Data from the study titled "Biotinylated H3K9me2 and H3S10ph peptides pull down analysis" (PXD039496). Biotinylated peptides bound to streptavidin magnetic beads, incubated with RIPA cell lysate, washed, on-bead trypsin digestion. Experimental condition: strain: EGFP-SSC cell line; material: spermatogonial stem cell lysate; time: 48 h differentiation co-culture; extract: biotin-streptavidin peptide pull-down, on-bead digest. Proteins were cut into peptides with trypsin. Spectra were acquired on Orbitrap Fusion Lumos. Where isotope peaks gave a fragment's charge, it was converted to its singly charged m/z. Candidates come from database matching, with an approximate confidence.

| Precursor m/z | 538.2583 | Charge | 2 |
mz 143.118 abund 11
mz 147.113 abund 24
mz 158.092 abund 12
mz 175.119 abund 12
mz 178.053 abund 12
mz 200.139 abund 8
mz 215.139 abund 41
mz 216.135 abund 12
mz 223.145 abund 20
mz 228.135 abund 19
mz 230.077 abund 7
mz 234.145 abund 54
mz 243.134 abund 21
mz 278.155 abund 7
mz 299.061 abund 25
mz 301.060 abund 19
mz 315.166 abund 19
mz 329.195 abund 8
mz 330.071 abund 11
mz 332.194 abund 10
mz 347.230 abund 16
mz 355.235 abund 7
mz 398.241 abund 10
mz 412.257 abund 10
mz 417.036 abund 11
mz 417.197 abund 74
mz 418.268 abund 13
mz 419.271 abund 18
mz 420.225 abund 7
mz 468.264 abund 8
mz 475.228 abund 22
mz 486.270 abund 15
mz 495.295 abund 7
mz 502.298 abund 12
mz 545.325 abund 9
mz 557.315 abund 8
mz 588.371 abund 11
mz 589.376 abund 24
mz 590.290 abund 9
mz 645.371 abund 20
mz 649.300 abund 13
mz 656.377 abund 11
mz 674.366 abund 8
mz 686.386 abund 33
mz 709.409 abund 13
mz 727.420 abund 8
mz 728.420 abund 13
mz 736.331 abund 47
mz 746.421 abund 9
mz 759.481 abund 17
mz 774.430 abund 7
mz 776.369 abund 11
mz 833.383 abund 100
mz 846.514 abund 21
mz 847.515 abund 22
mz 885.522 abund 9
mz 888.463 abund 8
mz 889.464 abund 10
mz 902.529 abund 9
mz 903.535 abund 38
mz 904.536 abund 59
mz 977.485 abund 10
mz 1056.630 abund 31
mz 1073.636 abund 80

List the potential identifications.
IEPSNDC[Carbamidomethyl]IK
Confidence: 95%

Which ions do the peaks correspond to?
833.383 [y7] | 417.197 [y7++] | 736.331 [y6] | 215.139 [a2] | 147.113 [y1] | 243.134 [b2] | 649.300 [y5] | 420.225 [y3]

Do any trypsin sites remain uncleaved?
The peptide contains none.

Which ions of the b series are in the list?
b2.